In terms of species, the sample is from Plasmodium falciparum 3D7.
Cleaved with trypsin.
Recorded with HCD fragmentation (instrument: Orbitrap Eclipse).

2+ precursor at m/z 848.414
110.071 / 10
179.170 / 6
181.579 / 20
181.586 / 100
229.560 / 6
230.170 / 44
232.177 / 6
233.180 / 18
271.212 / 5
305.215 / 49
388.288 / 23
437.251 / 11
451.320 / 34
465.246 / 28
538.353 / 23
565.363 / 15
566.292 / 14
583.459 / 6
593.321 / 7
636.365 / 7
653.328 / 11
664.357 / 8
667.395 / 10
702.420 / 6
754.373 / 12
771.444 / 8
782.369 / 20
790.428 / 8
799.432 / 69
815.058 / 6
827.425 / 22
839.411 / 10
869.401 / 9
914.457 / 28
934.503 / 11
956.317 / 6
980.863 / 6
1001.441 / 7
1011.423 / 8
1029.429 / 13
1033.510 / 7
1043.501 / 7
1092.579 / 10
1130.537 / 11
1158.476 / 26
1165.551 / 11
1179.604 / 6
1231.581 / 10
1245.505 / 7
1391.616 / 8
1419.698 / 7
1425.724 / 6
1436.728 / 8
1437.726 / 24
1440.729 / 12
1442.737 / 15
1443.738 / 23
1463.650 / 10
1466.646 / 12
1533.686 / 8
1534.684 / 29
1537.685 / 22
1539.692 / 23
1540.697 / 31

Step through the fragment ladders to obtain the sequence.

The 2+ precursor at m/z 848.414 corresponds to a neutral mass of 1694.813 Da.

y ions read from the C-terminal end; the starting point is water plus a proton (19.018):
y1 451.320: +432.302 = K(+304.21)
y2 538.353: +87.033 = S
y3 667.395: +129.042 = E
y4 827.425: +160.030 = C(+57.02)
y5 914.457: +87.032 = S
y6 1043.501: +129.044 = E
y7 1130.537: +87.036 = S
y8 1231.581: +101.044 = T
Step from the final y ion to the whole peptide (MH+): 464.24 = C(+57.02) with the terminal +304.21

b series, N-terminal residue first, counted from a proton (1.007):
b1 465.246: +464.239 = C(+57.02) with the terminal +304.21
b2 566.292: +101.046 = T
b3 653.328: +87.036 = S
b4 782.369: +129.041 = E
b5 869.401: +87.032 = S
b6 1029.429: +160.028 = C(+57.02)
b7 1158.476: +129.047 = E
b8 1245.505: +87.029 = S
From the last b ion to the whole peptide (MH+ - H2O): 432.31 = K(+304.21)

The match is the peptide (tmtpro)-C(cam)TSESC(cam)ESK(tmtpro). Its calculated mass is 1694.810 Da.

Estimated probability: 99%
Identified fragments:
m/z 451.320: y1
m/z 538.353: y2
m/z 667.395: y3
m/z 827.425: y4
m/z 914.457: y5
m/z 1043.501: y6
m/z 1130.537: y7
m/z 1231.581: y8
m/z 465.246: b1
m/z 566.292: b2
m/z 653.328: b3
m/z 782.369: b4
m/z 869.401: b5
m/z 1029.429: b6
m/z 1158.476: b7
m/z 1245.505: b8
m/z 1011.423: b6-H2O
m/z 437.251: a1
m/z 754.373: a4
m/z 1001.441: a6
m/z 839.411: precursor-H2O²⁺
m/z 305.215: cleaved tag